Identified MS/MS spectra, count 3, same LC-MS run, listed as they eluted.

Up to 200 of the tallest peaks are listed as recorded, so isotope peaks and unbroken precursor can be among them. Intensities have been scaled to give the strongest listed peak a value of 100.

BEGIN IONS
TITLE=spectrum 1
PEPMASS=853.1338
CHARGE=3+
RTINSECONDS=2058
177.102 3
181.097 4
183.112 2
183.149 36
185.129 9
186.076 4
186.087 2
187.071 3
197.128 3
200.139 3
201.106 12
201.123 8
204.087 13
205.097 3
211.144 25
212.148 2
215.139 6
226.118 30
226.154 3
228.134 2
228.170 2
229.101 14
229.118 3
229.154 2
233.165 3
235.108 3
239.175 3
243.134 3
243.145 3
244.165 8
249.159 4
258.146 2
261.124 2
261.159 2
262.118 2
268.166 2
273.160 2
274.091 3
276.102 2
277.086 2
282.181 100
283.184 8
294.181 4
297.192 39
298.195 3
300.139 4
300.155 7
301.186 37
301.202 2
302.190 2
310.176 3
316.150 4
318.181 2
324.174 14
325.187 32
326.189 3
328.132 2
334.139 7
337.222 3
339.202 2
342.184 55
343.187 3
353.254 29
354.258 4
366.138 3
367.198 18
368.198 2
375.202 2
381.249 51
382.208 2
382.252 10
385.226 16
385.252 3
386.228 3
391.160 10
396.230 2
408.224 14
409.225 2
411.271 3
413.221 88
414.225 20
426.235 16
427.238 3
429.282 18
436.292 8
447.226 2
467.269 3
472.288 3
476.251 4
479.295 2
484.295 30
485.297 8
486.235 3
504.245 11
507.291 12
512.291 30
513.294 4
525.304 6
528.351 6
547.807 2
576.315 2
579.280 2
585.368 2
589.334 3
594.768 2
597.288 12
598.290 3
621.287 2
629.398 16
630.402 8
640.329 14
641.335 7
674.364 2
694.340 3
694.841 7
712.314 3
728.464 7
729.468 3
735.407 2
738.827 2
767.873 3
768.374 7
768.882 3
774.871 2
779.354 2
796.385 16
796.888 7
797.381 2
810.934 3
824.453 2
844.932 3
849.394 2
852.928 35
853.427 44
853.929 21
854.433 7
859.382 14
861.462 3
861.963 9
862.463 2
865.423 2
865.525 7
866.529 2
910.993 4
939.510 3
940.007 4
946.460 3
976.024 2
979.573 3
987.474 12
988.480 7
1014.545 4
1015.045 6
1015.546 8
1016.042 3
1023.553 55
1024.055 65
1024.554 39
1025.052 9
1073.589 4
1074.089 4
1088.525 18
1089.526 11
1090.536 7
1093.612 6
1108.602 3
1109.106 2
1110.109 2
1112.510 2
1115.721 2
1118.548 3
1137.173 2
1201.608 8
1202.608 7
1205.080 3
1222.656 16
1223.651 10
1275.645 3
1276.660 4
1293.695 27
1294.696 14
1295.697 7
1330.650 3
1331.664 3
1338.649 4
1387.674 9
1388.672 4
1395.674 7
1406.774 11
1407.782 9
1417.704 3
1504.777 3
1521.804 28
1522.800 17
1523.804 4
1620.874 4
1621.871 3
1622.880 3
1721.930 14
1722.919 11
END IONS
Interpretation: MPIAVPAGVTVDIAENNHVTVKGPK
Reliability: near certain
Explained peaks: 201.106 -> a2+, 226.118 -> int. PAG, 226.154 -> y2-H2O+, 228.134 -> int. AGV, 229.101 -> b2+, 244.165 -> y2+, 258.146 -> int. GVT, 268.166 -> int. AVP, 282.181 -> int. PIA, 283.184 -> int. PIA iso1, 300.155 -> int. DIA, 301.186 -> y3+, 302.190 -> y3+ iso1, 316.150 -> int. TVD, 324.174 -> b3-H2O+, 325.187 -> int. VPAG, 326.189 -> int. VPAG iso1, 339.202 -> int. AVPA, 342.184 -> b3+, 343.187 -> b3+ iso1, 381.249 -> int. PIAV, 382.252 -> int. PIAV iso1, 385.226 -> a4+, 386.228 -> a4+ iso1, 411.271 -> y4-H2O+, 413.221 -> b4+, 414.225 -> b4+ iso1, 426.235 -> int. PAGVT, 427.238 -> int. PAGVT iso1, 429.282 -> y4+, 484.295 -> a5+, 485.297 -> a5+ iso1, 512.291 -> b5+, 513.294 -> b5+ iso1, 525.304 -> int. PAGVTV, 528.351 -> y5+, 629.398 -> y6+, 630.402 -> y6+ iso1, 728.464 -> y7+, 729.468 -> y7+ iso1, 810.934 -> y15++, 861.462 -> y16++, 865.525 -> y8+, 866.529 -> y8+ iso1, 910.993 -> y17++, 939.510 -> y18++, 940.007 -> y18++ iso1, 979.573 -> y9+, 1014.545 -> y20-H2O++, 1015.045 -> y20-NH3++, 1015.546 -> y20-NH3++ iso1, 1016.042 -> y20-NH3++ iso2, 1023.553 -> y20++, 1024.055 -> y20++ iso1, 1024.554 -> y20++ iso2, 1025.052 -> y20++ iso3, 1093.612 -> y10+, 1108.602 -> y22++, 1109.106 -> y22++ iso1, 1222.656 -> y11+, 1223.651 -> y11+ iso1, 1276.660 -> y12-NH3+, 1293.695 -> y12+, 1294.696 -> y12+ iso1, 1295.697 -> y12+ iso2, 1406.774 -> y13+, 1407.782 -> y13+ iso1, 1504.777 -> y14-NH3+, 1521.804 -> y14+, 1522.800 -> y14+ iso1, 1523.804 -> y14+ iso2, 1620.874 -> y15+, 1621.871 -> y15+ iso1, 1622.880 -> y15+ iso2, 1721.930 -> y16+, 1722.919 -> y16+ iso1

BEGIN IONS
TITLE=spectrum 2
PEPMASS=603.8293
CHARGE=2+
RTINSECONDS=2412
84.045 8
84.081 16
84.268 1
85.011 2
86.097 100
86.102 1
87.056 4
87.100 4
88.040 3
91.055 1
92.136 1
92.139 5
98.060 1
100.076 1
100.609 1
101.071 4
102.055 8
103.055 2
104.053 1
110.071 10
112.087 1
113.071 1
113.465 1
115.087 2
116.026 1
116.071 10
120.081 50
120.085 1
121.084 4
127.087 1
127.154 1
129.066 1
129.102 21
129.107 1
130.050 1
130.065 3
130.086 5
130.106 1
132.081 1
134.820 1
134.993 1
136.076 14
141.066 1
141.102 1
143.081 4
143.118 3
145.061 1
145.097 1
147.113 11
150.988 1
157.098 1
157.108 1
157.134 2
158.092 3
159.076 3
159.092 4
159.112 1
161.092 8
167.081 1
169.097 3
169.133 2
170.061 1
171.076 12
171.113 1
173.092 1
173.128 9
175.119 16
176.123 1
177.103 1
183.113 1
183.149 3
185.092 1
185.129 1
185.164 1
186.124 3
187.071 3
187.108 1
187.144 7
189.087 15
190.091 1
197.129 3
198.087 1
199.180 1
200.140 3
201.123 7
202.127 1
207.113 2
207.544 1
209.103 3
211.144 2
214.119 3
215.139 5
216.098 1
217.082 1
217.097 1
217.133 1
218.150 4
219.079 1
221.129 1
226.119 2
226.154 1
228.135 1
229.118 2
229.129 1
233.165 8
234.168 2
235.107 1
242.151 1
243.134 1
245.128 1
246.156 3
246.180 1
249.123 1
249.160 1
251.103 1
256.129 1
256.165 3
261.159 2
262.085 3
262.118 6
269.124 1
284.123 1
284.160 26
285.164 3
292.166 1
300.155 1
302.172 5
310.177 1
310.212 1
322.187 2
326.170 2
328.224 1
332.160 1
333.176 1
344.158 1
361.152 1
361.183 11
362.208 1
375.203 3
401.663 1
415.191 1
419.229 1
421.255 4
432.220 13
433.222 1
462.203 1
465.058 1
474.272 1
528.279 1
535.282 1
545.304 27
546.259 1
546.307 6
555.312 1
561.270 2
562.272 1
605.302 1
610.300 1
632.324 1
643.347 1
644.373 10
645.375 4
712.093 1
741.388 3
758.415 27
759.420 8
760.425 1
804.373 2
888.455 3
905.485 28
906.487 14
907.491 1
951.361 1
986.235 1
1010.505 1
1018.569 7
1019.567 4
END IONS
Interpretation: STLFNVLAGER
Reliability: near certain
Explained peaks: 84.045 -> imm. E-H2O, 86.097 -> imm. L/I, 87.056 -> imm. N, 87.100 -> imm. L/I iso1, 101.071 -> int. AG-CO, 102.055 -> imm. E, 112.087 -> imm. R-NH3, 120.081 -> imm. F, 121.084 -> imm. F iso1, 129.066 -> int. AG, 157.108 -> y1-H2O+, 157.134 -> int. LA-CO, 158.092 -> y1-NH3+, 159.076 -> int. GE-CO, 161.092 -> a2+, 171.076 -> b2-H2O+, 175.119 -> y1+, 176.123 -> y1+ iso1, 185.129 -> int. LA, 186.124 -> int. NV-CO, 187.071 -> int. GE, 187.144 -> int. TL-CO, 189.087 -> b2+, 190.091 -> b2+ iso1, 197.129 -> int. TL-H2O, 214.119 -> int. NV, 215.139 -> int. TL, 233.165 -> int. LF-CO, 234.168 -> int. LF-CO iso1, 242.151 -> int. LAG, 261.159 -> int. LF, 262.118 -> int. FN, 284.160 -> b3-H2O+, 285.164 -> b3-H2O+ iso1, 302.172 -> b3+, 344.158 -> y3-NH3+, 361.183 -> y3+, 362.208 -> int. TLF, 375.203 -> int. LFN, 415.191 -> y4-NH3+, 432.220 -> y4+, 433.222 -> y4+ iso1, 474.272 -> int. LFNV, 528.279 -> y5-NH3+, 545.304 -> y5+, 546.259 -> b5-NH3+, 546.307 -> y5+ iso1, 644.373 -> y6+, 645.375 -> y6+ iso1, 741.388 -> y7-NH3+, 758.415 -> y7+, 759.420 -> y7+ iso1, 760.425 -> y7+ iso2, 888.455 -> y8-NH3+, 905.485 -> y8+, 906.487 -> y8+ iso1, 907.491 -> y8+ iso2, 1018.569 -> y9+, 1019.567 -> y9+ iso1

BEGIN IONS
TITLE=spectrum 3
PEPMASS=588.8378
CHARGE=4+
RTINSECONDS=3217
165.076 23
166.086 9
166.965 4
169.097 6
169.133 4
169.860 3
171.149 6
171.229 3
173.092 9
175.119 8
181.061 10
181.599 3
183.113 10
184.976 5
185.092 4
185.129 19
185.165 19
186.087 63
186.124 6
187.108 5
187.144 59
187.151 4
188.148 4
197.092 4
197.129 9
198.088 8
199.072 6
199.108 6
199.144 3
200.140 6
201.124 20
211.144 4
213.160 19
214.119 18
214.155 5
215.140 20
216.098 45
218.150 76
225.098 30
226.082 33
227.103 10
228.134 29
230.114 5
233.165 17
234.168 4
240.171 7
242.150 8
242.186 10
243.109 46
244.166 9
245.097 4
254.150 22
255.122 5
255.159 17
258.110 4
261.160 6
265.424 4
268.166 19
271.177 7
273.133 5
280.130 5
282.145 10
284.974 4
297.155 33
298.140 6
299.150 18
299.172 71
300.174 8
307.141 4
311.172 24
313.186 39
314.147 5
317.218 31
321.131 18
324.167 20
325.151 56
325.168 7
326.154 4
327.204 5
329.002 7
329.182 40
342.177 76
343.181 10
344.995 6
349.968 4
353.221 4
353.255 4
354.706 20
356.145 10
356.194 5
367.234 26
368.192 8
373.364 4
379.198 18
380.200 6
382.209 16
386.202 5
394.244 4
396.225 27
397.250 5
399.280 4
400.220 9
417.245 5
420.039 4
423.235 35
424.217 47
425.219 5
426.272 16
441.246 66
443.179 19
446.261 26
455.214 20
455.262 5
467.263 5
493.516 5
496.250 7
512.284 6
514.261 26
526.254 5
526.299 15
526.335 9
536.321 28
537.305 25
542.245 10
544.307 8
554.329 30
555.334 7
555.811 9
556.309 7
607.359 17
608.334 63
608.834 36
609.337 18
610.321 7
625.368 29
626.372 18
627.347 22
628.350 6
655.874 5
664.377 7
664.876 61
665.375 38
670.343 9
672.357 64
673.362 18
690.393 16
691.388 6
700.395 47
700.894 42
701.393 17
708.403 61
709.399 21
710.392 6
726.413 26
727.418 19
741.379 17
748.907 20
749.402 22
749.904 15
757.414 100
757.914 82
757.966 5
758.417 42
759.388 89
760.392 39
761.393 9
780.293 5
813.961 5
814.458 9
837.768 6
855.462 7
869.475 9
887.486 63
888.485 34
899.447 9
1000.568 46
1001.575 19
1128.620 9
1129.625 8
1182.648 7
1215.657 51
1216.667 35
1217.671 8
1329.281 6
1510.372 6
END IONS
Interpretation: QNVVLATINALSQLKSPEEVAK
Reliability: near certain
Explained peaks: 171.149 -> int. VV-CO, 173.092 -> int. AT, 185.092 -> int. SP, 185.129 -> int. LA, 185.165 -> int. VL-CO, 186.087 -> int. NA, 186.124 -> int. NV-CO, 187.144 -> int. TI-CO, 188.148 -> int. TI-CO iso1, 197.129 -> int. TI-H2O, 198.088 -> int. SQ-H2O, 199.108 -> int. PE-CO, 199.144 -> int. VV, 200.140 -> y2-H2O+, 201.124 -> y2-NH3+, 213.160 -> int. VL, 214.119 -> int. NV, 214.155 -> int. QL-CO, 215.140 -> int. TI, 216.098 -> int. SQ, 218.150 -> y2+, 225.098 -> b2-H2O+, 226.082 -> b2-NH3+, 227.103 -> int. PE, 228.134 -> int. IN, 242.150 -> int. QL, 242.186 -> int. LK, 243.109 -> b2+, 299.172 -> int. INA, 300.174 -> int. INA iso1, 311.172 -> int. TIN-H2O, 313.186 -> int. NVV, 317.218 -> y3+, 324.167 -> b3-H2O+, 325.151 -> b3-NH3+, 325.168 -> b3-H2O+ iso1, 326.154 -> b3-NH3+ iso1, 329.182 -> int. TIN, 342.177 -> b3+, 343.181 -> b3+ iso1, 356.145 -> int. PEE, 386.202 -> int. NALS, 400.220 -> int. ATIN, 423.235 -> b4-H2O+, 424.217 -> b4-NH3+, 425.219 -> b4-NH3+ iso1, 426.272 -> int. NVVL, 441.246 -> b4+, 443.179 -> int. SPEE, 446.261 -> y4+, 455.214 -> int. PEEV, 467.263 -> y13+++, 526.254 -> int. PEEVA, 526.335 -> a5+, 536.321 -> b5-H2O+, 537.305 -> b5-NH3+, 554.329 -> b5+, 555.334 -> b5+ iso1, 555.811 -> y10-H2O++, 556.309 -> y10-H2O++ iso1, 607.359 -> b6-H2O+, 608.334 -> y11++, 608.834 -> y11++ iso1, 609.337 -> y11++ iso2, 625.368 -> b6+, 626.372 -> b6+ iso1, 655.874 -> y12-H2O++, 664.876 -> y12++, 665.375 -> y12++ iso1, 672.357 -> y6+, 673.362 -> y6+ iso1, 691.388 -> y13-H2O++, 700.395 -> y13++, 700.894 -> y13++ iso1, 701.393 -> y13++ iso2, 708.403 -> b7-H2O+, 726.413 -> b7+, 727.418 -> b7+ iso1, 741.379 -> y7-H2O+, 748.907 -> y14-NH3++, 749.402 -> y14-NH3++ iso1, 749.904 -> y14-NH3++ iso2, 757.414 -> y14++, 757.914 -> y14++ iso1, 758.417 -> y14++ iso2, 759.388 -> y7+, 760.392 -> y7+ iso1, 761.393 -> y7+ iso2, 813.961 -> y15++, 814.458 -> y15++ iso1, 869.475 -> y8-H2O+, 887.486 -> y8+, 888.485 -> y8+ iso1, 1000.568 -> y9+, 1001.575 -> y9+ iso1, 1128.620 -> y10+, 1129.625 -> y10+ iso1, 1215.657 -> y11+, 1216.667 -> y11+ iso1, 1217.671 -> y11+ iso2

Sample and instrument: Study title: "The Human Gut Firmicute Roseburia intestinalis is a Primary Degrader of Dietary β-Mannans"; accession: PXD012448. Source species: Roseburia intestinalis L1-82. The study asks how the gut Firmicute Roseburia intestinalis degrades dietary β-mannans. Cultures grown on YCFA with glucose or acetylated galactoglucomannan (AcGGM) as sole carbon source were compared by label-free proteomics of gel-fractionated proteins. Experimental condition: strain: L1-82; genome: PRJNA30005; medium: YCFA with 0.5% acetylated galactoglucomannan; time: mid-exponential phase. Protease used: trypsin. Spectra from Q Exactive, fragmentation method HCD.